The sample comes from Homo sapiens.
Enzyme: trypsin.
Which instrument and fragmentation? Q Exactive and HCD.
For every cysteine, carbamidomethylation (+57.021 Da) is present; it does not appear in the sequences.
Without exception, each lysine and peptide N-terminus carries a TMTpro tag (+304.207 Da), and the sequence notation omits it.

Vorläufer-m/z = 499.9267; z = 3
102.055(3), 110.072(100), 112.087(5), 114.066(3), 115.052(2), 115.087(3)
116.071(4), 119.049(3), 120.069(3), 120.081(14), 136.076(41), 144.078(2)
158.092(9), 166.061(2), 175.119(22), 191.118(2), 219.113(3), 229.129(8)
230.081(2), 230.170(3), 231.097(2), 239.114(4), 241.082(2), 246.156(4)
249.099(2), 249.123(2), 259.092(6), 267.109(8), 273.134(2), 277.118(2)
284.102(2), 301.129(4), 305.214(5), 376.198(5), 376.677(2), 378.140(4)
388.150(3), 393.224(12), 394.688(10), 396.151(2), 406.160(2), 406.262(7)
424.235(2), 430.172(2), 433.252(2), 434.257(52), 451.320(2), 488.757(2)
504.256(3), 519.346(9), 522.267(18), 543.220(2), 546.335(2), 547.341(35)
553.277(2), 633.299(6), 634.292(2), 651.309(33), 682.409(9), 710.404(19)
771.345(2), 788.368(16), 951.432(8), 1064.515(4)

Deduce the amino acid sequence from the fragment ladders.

The precursor sits at m/z 499.9267 with charge 3+, so the neutral mass is 1496.758 Da.

The y-ion series, read from the C-terminus, with a start of 19.018 (water plus a proton):
y1 175.119: +156.101 = R
y2 246.156: +71.037 = A
y3 393.224: +147.068 = F
y4 522.267: +129.043 = E
y5 651.309: +129.042 = E
y6 788.368: +137.059 = H
y7 951.432: +163.064 = Y
y8 1064.515: +113.083 = L/I
What is left from the last y ion to MH+: 433.25 = E with the terminal +304.21

We read the b series from the N-terminus, starting from a proton (1.007):
b1 434.257: +433.250 = E with the terminal +304.21
b2 547.341: +113.084 = L/I
b3 710.404: +163.063 = Y

The match is ELYHEEFAR (calculated mass 1496.758 Da). Caveat: nothing in these steps tells L from I.

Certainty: very strong
Ions assigned: y1 175.12; y2 246.16; y3 393.22; y4 522.27; y5 651.31; y6 788.37; y6^2 394.69; y7 951.43; y8 1064.52; b1 434.26; b2 547.34; b3 710.40; b4^2 424.24; b5^2 488.76; b6^2 553.28; y1-NH3 158.09; y2-NH3 229.13; y3-NH3 376.20; y4-H2O 504.26; y5-H2O 633.30; y6-NH3 771.35; a1 406.26; a2 519.35; a3 682.41; int FA-CO 191.12; int FA 219.11; int EE-CO 231.10; int HE-CO 239.11; int EE-H2O 241.08; int HE-H2O 249.10; int EF-CO 249.12; int EE 259.09; int HE 267.11; int YH-CO 273.13; int EF 277.12; int YH 301.13; int HEE-H2O 378.14; int EEF-H2O 388.15; int HEE 396.15; int EEF 406.16; int YHE 430.17; int HEEF 543.22; imm. E 102.06; imm. H 110.07; imm. R-NH3 112.09; imm. F 120.08; imm. Y 136.08; tag ion 305.21